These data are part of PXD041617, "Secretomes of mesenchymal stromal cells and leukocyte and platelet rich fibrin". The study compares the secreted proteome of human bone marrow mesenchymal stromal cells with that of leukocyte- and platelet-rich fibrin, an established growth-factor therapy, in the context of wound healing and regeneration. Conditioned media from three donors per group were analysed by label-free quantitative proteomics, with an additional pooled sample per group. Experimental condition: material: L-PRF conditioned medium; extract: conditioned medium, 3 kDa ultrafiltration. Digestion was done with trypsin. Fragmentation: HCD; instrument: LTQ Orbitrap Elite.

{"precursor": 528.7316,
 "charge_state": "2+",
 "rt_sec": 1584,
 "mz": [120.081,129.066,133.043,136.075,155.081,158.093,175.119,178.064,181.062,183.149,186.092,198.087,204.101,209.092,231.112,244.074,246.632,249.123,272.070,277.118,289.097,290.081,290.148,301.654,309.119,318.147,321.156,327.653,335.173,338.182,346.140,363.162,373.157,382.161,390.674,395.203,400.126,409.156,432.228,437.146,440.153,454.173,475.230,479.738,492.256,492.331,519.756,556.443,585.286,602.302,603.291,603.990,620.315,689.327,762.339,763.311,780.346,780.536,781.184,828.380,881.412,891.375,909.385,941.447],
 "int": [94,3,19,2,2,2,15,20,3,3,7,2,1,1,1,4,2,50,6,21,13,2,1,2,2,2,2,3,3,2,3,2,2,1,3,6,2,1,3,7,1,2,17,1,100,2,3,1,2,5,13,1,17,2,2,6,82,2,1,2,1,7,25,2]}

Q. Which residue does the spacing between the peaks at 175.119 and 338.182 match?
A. The match is tyrosine (Y): gap 163.063, residue mass 163.063.

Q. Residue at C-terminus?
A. It is arginine (R).

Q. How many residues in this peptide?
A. Number of residues: 8.

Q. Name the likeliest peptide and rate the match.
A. FEC(+57.02)QPGYR - 99%

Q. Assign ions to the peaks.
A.
mz,ion
120.081,immonium F
133.043,immonium C(cam)
136.075,immonium Y
155.081,int. PG
158.093,y1-NH3+
175.119,y1+
246.632,y4++
249.123,a2+
272.070,int. EC(+57.02)-H2O
277.118,b2+
289.097,int. C(+57.02)Q
290.081,int. EC(+57.02)
318.147,int. PGY
321.156,y2-NH3+
338.182,y2+
382.161,y6-NH3++
390.674,y6++
395.203,y3+
409.156,a3+
437.146,b3+
475.230,y4-NH3+
492.256,y4+
603.291,y5-NH3+
620.315,y5+
780.346,y6+
891.375,y7-H2O+
909.385,y7+

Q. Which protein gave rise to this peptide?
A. P-selectin (SELP, P16109), residues 352 to 359.